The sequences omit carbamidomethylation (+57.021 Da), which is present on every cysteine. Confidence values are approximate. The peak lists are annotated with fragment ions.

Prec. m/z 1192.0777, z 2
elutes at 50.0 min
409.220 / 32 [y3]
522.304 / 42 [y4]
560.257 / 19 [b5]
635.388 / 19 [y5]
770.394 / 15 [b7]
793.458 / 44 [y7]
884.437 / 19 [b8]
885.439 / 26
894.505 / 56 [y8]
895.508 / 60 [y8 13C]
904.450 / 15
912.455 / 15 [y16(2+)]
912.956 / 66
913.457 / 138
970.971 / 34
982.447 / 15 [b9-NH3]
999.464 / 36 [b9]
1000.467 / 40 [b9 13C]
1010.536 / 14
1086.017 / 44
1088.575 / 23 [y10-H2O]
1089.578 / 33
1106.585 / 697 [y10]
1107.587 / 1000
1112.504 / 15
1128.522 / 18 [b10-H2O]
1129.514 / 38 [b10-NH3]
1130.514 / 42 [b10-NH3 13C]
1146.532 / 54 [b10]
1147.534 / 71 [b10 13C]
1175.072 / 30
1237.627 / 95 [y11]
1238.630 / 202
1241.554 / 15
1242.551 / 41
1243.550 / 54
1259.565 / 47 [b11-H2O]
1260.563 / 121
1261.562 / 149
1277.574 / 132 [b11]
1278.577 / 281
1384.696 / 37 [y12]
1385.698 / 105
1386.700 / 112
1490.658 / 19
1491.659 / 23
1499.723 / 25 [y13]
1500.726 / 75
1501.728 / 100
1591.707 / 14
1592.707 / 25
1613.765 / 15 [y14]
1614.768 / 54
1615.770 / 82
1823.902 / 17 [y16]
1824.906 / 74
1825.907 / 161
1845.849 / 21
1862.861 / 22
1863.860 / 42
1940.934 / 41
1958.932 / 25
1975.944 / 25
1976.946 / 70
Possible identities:
1. ITTEDPLNDFMPDTGTIIAYR (very high)
Error: -0.2 ppm
Bonds covered: 11 of 20
From protein: Pyruvate carboxylase (pycA, A0A0H3JRU9)
Location: 347-367
Observed mass: 2382.141 Da

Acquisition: The sample was taken from Staphylococcus aureus. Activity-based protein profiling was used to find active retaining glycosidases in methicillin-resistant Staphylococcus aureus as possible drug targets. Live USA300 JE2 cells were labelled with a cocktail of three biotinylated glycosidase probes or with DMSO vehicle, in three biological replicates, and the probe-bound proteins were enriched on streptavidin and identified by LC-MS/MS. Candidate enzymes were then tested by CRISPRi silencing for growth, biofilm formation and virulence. Conditions of this sample: strain: USA300 JE2; material: cells; medium: tryptic soy agar with 100 mM MgCl2; time: 24 h growth; extract: streptavidin enrichment of probe-labelled proteins. Digest: trypsin. Fragmentation: CID; instrument: LTQ Orbitrap.